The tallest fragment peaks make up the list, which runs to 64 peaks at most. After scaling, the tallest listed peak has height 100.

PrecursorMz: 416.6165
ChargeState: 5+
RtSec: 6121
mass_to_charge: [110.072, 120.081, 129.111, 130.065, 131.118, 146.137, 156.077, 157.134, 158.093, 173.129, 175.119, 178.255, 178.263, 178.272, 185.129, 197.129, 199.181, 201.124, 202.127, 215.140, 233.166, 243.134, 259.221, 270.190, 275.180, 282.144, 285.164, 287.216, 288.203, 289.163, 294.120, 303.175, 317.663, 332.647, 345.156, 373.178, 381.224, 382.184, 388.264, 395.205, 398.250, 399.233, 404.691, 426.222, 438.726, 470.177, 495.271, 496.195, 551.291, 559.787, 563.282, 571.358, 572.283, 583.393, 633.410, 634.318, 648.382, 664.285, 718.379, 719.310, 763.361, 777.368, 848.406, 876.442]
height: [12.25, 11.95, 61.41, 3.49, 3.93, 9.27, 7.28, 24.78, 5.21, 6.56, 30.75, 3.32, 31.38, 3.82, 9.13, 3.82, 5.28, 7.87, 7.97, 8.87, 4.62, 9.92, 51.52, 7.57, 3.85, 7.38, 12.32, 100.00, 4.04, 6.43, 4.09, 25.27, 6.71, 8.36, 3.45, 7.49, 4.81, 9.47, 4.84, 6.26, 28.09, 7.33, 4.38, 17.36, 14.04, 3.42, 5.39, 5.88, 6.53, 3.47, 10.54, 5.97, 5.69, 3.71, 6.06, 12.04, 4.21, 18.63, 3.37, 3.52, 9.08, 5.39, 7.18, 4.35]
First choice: ALPAHGWDIEILEAHHNR
How sure: firm, 99%
Modifications: none | Precursor mass error: +0.7 ppm | Explained intensity: 31% | Species: Rhizobium etli | Observed mass: 2078.046 Da
Matched peaks: 110.072 = immonium H | 157.134 = a2 | 158.093 = y1-17 | 175.119 = y1 | 185.129 = b2 | 282.144 = y4^2 | 289.163 = y2 | 317.663 = y5^2 | 373.178 = y6-18^2 | 382.184 = y6^2 | 426.222 = y3 | 438.726 = y7^2 | 495.271 = y8^2 | 496.195 = int. HGWD | 559.787 = y9^2 | 563.282 = y4 | 634.318 = y5 | 664.285 = int. PAHGWD | 763.361 = y6 | 848.406 = b8 | 876.442 = y7

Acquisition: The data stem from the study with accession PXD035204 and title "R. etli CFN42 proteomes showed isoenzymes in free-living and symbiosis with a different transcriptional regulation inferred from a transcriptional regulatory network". Derived from Rhizobium etli CFN 42. Protease: trypsin. Fragmentation by HCD; spectra measured on LTQ.